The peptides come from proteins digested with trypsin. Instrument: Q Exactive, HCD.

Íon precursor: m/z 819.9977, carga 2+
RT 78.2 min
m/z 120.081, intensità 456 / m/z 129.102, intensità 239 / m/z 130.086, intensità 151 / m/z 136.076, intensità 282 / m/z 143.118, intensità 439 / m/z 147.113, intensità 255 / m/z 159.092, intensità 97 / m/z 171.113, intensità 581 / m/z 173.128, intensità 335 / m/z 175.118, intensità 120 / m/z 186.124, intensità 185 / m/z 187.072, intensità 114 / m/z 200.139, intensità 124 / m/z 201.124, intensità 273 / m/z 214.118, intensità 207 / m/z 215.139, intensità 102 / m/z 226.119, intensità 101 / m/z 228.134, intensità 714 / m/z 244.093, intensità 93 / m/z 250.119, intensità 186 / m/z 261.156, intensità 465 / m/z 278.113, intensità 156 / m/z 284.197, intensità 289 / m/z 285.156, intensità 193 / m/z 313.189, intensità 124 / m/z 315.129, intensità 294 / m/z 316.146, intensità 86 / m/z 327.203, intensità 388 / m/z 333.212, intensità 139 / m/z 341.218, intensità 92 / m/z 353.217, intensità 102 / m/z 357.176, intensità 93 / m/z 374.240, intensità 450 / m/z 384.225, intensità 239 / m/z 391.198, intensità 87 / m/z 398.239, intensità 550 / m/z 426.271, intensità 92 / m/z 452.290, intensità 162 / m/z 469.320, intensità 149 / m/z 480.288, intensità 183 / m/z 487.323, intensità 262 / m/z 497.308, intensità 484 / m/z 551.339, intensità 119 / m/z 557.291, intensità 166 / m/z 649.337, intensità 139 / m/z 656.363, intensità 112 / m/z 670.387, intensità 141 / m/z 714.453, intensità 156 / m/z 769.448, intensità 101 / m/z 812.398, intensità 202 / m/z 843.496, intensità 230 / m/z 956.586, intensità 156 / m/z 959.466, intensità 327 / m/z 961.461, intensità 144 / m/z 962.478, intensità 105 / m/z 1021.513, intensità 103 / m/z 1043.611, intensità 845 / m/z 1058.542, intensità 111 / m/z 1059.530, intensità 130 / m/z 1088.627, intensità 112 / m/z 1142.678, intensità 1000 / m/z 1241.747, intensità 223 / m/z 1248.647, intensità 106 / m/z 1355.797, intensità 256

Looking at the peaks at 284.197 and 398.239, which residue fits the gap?
Spacing 114.042 -> asparagine (N), residue mass 114.043.

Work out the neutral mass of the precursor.
1637.981 Da, obtained as 2 × (m/z − 1.00728).

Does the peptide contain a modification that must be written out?
No, none.

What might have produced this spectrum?
AVINVVSLENLIINK [probable, 90%]

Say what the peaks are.
1142.678: y10, 1043.611: y9, 228.134: internal IN, 171.113: b2, 398.239: b4, 497.308: b5, 261.156: y2, 374.240: y3, 143.118: a2, 327.203: internal VIN, 173.128: internal SL-CO, 284.197: b3, 201.124: internal SL, 487.323: y4, 1355.797: y12, 147.113: y1, 129.102: y1-H2O, 843.496: y7, 1241.747: y11, 214.118: internal NV, 186.124: internal NV-CO, 956.586: y8, 714.453: y6, 130.086: y1-NH3, 313.189: internal NVV, 200.139: internal IN-CO, 244.093: internal EN, 357.176: internal LEN, 341.218: internal NLI, 426.271: internal VINV

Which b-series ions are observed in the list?
b2, b3, b4 and b5.

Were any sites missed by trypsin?
It has none.